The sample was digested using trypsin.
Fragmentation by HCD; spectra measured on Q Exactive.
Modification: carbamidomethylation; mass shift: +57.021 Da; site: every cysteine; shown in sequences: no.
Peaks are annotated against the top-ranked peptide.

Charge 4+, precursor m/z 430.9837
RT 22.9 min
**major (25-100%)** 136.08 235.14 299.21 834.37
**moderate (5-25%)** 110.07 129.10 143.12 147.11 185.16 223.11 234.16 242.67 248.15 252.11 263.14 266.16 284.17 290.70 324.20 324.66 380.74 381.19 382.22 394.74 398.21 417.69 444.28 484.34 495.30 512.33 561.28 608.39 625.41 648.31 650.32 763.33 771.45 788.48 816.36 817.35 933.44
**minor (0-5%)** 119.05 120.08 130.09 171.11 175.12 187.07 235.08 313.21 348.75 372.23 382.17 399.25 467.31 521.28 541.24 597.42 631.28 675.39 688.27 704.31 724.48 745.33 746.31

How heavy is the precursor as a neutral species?
1719.906 Da [(m/z − 1.00728) × 4].

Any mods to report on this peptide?
No, none.

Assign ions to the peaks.
imm(H) 110.07; y1-H2O 129.10; y1-NH3 130.09; imm(Y) 136.08; int VA-CO 143.12; y1 147.11; int VA 171.11; int AD 187.07; int YV-CO 235.14; b4-NH3++ 248.15; int NH 252.11; int YV 263.14; y2-H2O 266.16; y2 284.17; b5++ 313.21; y5++ 324.66; y3-NH3 381.19; y6++ 382.17; b3-NH3 382.22; b6++ 394.74; y3 398.21; b3 399.25; y7++ 417.69; b7++ 444.28; a4 484.34; b4-NH3 495.30; b4 512.33; y4 561.28; a5 597.42; b5-NH3 608.39; b5 625.41; y5-NH3 631.28; y5 648.31; y6-H2O 745.33; y6-NH3 746.31; y6 763.33; b6-NH3 771.45; b6 788.48; y7-H2O 816.36; y7-NH3 817.35; y7 834.37; y8 933.44

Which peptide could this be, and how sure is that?
KRNLLYVADSYNHK
Probability correct: 0.99

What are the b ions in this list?
b3, b4, b5, b6 and b7.

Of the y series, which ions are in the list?
y1, y2, y3, y4, y5, y6, y7 and y8.

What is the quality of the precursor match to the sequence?
Theoretical m/z = 430.9837, thus error = 0.0 ppm.